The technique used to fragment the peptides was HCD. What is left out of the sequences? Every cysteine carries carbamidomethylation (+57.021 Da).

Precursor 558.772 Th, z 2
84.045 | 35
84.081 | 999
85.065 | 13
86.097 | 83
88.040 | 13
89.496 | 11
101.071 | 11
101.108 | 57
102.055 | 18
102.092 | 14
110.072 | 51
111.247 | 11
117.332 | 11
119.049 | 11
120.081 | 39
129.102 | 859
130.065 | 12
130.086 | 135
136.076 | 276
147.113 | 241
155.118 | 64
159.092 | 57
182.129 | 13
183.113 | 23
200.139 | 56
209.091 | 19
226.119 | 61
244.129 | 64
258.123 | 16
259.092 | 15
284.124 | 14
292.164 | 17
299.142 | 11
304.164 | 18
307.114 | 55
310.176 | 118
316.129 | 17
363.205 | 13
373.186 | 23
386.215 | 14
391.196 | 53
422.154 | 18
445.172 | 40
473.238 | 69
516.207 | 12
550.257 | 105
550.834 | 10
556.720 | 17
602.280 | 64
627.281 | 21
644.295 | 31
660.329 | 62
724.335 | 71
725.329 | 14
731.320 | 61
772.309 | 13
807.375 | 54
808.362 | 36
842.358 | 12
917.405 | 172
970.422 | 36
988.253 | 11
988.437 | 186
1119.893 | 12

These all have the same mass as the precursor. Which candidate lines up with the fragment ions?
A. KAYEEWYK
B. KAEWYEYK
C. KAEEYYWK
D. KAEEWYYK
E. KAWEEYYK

E. Matching b and y ions: 8 for A, 8 for B, 5 for C, 9 for D and 12 for E.

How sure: 0.99
Ions assigned:
ion	m/z
imm(E-H2O)	84.045
imm(K-NH3)	84.081
a1	101.108
imm(E)	102.055
y1-H2O	129.102
y1-NH3	130.086
imm(Y)	136.076
y1	147.113
imm(W)	159.092
b2-H2O	182.129
b2-NH3	183.113
b2	200.139
y2-H2O	292.164
y2	310.176
b3	386.215
int. EEY	422.154
int. WEE	445.172
y3	473.238
int. AWEE	516.207
parent-NH3++	550.257
y4	602.280
b5-NH3	627.281
b5	644.295
y5	731.320
b6	807.375
y6	917.405
b7	970.422
y7	988.437